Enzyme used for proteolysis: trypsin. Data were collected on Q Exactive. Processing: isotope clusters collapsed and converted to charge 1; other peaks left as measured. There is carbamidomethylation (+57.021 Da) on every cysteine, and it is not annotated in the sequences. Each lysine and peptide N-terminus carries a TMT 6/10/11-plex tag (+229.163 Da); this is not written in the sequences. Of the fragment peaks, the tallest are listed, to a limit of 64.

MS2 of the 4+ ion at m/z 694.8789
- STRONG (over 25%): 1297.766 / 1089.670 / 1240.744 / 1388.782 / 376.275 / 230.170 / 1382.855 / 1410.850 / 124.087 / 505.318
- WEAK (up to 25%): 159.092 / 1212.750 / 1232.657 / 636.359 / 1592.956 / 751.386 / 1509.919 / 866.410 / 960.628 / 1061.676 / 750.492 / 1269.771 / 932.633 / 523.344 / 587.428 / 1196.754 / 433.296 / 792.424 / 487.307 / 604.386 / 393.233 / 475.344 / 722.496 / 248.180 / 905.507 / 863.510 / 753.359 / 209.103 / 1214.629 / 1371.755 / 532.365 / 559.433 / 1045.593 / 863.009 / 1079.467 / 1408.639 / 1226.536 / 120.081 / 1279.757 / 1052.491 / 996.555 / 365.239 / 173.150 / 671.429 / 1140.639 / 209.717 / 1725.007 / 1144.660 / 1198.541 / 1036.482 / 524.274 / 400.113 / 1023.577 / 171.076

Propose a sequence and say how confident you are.
KYPIEHGIITNWDDMEK
P(correct): 99%

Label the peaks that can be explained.
imm(W) (159.092); whole tag (230.170); y1 (376.275); y2-H2O (487.307); y2 (505.318); a1 (559.433); b1 (587.428); y3 (636.359); a2 (722.496); b2 (750.492); y4 (751.386); b11++ (863.009); b11++ M+1 (863.510); y5 (866.410); a4 (932.633); b4 (960.628); y6 (1052.491); a5 (1061.676); b5 (1089.670); b9 (1509.919); b10-H2O (1592.956); b11 (1725.007)

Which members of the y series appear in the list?
y1, y2, y3, y4, y5 and y6.

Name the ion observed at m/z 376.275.
The peak at m/z 376.275 comes from y1, that is, the last residue (K), charge 1+.

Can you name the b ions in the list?
b1, b2, b4, b5, b9 and b11.